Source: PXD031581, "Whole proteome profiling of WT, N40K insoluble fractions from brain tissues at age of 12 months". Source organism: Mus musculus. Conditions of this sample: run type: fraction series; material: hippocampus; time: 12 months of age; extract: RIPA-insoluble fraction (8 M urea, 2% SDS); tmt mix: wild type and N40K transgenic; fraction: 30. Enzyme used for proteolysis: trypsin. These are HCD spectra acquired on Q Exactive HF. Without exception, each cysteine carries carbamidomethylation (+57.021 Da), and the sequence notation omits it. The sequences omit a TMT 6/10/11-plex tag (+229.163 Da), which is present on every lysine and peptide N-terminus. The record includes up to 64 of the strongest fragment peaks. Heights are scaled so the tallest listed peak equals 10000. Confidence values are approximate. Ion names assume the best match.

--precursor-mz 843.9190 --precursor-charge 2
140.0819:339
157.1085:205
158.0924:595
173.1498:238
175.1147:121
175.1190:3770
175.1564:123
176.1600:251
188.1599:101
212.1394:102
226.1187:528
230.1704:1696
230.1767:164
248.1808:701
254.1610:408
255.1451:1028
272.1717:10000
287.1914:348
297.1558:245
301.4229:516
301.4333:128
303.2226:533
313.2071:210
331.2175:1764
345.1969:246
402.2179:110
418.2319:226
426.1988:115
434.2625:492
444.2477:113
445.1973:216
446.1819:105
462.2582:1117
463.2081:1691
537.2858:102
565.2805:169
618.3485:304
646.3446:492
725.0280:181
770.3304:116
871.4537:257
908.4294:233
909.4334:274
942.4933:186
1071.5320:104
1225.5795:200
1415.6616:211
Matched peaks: 175.1190 is y1+, 272.1717 is y2+, 1225.5795 is y11+, 331.2175 is b1+, 462.2582 is b2+, 646.3446 is b4+, 871.4537 is b6+, 942.4933 is b7+, 1071.5320 is b8+, 1415.6616 is b11+, 157.1085 is y1-H2O+, 158.0924 is y1-NH3+, 254.1610 is y2-H2O+, 255.1451 is y2-NH3+, 444.2477 is b2-H2O+, 303.2226 is a1+, 434.2625 is a2+, 618.3485 is a4+, 226.1187 is internal-PQ, 297.1558 is internal-PQA, 426.1988 is internal-PQAE, 230.1704 is tag ion
Matches:
#1 TMPSPQAETQDPR | confident
Mods: only the fixed ones
Formula: C67[13C]4H116N19[15N]O25S
Monoisotopic mass: 1685.8246 Da
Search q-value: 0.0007
Organism: Mus musculus
Measured neutral mass: 1685.823 Da